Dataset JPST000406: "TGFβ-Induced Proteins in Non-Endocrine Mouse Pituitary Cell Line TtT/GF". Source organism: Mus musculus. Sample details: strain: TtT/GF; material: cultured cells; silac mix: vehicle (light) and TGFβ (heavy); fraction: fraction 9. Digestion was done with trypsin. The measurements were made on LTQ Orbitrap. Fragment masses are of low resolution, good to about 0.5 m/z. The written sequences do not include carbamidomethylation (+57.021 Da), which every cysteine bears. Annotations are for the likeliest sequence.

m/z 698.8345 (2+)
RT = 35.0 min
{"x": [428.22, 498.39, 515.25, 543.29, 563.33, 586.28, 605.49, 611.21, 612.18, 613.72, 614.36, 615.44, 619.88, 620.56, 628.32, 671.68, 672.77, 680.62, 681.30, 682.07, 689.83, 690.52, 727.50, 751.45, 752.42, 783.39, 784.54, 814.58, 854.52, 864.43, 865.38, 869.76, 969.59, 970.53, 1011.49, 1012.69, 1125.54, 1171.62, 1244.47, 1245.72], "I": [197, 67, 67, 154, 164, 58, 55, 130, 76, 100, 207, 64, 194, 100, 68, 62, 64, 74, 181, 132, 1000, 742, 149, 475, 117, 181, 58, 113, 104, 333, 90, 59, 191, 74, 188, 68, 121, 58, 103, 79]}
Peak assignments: 428.22 is y3, 515.25 is b5-H2O, 543.29 is y4, 563.33 is y9++, 614.36 is y5, 615.44 is y5 isotope, 619.88 is y10++, 628.32 is b6-H2O, 689.83 is precursor-H2O++, 751.45 is y6, 752.42 is y6 isotope, 783.39 is b7, 784.54 is b7 isotope, 854.52 is b8, 864.43 is y7, 865.38 is y7 isotope, 969.59 is b9, 970.53 is b9 isotope, 1011.49 is y8, 1012.69 is y8 isotope, 1125.54 is y9, 1244.47 is b11
Best match: GTINFLHADCDK(+6.02)
P(correct): 0.99
Other possibilities: none
Theoretical neutral mass: 1395.6548 Da
Matched intensity: 65%
Bonds covered: 9 of 11
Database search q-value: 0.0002
Source protein: Endoplasmic reticulum resident protein 44 (Erp44, Q9D1Q6)
Protein's organism: Mus musculus